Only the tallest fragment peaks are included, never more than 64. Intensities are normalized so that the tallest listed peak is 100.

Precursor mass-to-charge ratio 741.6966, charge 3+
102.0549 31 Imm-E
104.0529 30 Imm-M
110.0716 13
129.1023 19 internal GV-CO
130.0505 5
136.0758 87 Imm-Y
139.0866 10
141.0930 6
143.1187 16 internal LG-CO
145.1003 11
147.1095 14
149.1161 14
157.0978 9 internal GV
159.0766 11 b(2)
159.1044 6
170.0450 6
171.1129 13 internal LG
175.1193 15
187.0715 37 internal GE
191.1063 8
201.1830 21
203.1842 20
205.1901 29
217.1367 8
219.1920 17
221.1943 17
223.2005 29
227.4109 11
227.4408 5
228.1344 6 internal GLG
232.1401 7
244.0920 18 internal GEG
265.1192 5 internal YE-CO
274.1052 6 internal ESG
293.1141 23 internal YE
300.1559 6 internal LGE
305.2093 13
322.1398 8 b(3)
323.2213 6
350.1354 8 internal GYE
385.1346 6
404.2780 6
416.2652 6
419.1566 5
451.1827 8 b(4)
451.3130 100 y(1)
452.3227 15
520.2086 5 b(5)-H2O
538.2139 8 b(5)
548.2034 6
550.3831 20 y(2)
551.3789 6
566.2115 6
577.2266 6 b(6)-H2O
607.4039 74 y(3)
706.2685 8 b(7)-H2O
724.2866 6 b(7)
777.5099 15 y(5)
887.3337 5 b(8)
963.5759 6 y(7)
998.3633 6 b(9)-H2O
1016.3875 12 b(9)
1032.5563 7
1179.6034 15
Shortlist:
- TGYESGEYEMLGEGLGVK[iTRAQ8plex] (firm)
Mods: an iTRAQ 8-plex tag on K18
Formula: C90[13C]7H151N22[15N]O34S
Precursor error: -1.8 ppm
Share of listed intensity explained: 63%
Bond coverage: 12 of 17
Source protein: Dynactin subunit 2 (DCTN2, A0A8C2S4S2)
Residues: 88-105
Residues the ladder does not order: T1-G2, G6-E7, M10-L11, G12-E13, G14-L15

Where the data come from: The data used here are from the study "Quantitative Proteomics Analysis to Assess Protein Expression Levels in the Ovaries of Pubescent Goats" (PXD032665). The biological source of the sample is Capra hircus. Experimental condition: strain: Anhui white goat; material: ovary; itraq mix: prepubertal and pubertal ovaries. Digest: trypsin. The measurements were made on Q Exactive HF.